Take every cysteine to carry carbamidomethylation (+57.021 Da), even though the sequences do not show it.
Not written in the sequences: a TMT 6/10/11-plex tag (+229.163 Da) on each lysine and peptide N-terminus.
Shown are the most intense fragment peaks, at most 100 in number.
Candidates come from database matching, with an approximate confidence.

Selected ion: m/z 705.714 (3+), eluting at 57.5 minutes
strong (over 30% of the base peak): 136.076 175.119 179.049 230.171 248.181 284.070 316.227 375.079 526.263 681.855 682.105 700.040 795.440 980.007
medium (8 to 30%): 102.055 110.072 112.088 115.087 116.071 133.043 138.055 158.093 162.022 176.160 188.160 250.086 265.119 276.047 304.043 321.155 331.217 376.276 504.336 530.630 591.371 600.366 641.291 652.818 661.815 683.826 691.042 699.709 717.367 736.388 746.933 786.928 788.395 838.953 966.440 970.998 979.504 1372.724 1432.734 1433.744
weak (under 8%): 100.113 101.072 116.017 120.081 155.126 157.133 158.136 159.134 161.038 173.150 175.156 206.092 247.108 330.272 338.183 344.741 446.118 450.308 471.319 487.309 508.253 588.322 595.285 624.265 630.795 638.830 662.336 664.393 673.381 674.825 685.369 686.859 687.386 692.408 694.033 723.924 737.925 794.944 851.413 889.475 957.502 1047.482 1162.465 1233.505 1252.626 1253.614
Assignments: 175.119 y1; 230.171 intact tag; 526.263 y4; 795.440 b9(2+); 700.040 p-NH3(3+); 136.076 imm Y; 699.709 p-H2O(3+); 158.093 y1-NH3; 321.155 y2-NH3; 970.998 b12(2+); 641.291 y5; 600.366 b6(2+); 112.088 imm R-NH3; 786.928 b9-NH3(2+); 838.953 b10(2+); 102.055 imm E; 331.217 b1; 664.393 b7(2+); 737.925 b8(2+); 101.072 imm Q; 344.741 b2(2+); 471.319 b4(2+); 889.475 b11(2+); 120.081 imm F; 508.253 y4-H2O; 338.183 y2; 624.265 y5-NH3
Hits:
#1 TKPREEQFN[+0.9840]STYR (0.99)
Backbone bonds with an ion: 10 of 12
Neutral mass: 2114.120 Da
Residues the ladder does not order: P3-R4

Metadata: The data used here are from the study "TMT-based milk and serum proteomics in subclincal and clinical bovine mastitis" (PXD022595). Source species: Bos taurus. Proteolysis was carried out with trypsin. Acquired on Q Exactive.